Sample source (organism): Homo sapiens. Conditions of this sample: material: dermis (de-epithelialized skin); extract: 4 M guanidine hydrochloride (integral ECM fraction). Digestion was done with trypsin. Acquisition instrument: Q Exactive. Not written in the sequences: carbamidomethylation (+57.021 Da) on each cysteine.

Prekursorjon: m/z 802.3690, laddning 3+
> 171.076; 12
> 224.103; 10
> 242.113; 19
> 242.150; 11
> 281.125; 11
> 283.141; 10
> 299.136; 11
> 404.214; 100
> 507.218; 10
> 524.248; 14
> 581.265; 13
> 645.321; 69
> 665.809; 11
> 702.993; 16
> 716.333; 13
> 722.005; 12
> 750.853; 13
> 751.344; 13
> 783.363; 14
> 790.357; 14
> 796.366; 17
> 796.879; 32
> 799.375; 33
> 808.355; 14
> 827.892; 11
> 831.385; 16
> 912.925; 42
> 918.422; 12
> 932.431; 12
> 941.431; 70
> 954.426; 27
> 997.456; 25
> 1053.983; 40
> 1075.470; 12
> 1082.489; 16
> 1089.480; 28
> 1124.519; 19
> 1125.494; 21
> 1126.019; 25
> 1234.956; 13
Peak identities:
mz,ion
404.214,y(4)
645.321,y(7)
831.385,y(9)
918.422,y(10)
1089.480,y(12)
665.809,y(14)++
750.853,y(16)++
799.375,y(17)++
827.892,y(18)++
912.925,y(20)++
941.431,y(21)++
1053.983,y(23)++
1082.489,y(24)++
722.005,y(24)+++
1126.019,y(25)++
783.363,y(26)+++
242.113,b(3)
299.136,b(4)
524.248,b(6)
581.265,b(7)
751.344,b(9)
808.355,b(10)
1075.470,b(13)
932.431,y(21)-H2O++
224.103,b(3)-H2O
281.125,b(4)-H2O
507.218,b(6)-NH3
790.357,b(10)-H2O
796.366,parent-H2O+++
171.076,internal GP[+15.9949]
242.150,internal P[+15.9949]K
283.141,internal GPQ
Match: GPSGPQGP[+15.9949]GGPP[+15.9949]GP[+15.9949]KGNSGEP[+15.9949]GAP[+15.9949]GSK
Confidence: 0.70
Alternative assignments: anything else - 0.30
Measured neutral mass: 2404.085 Da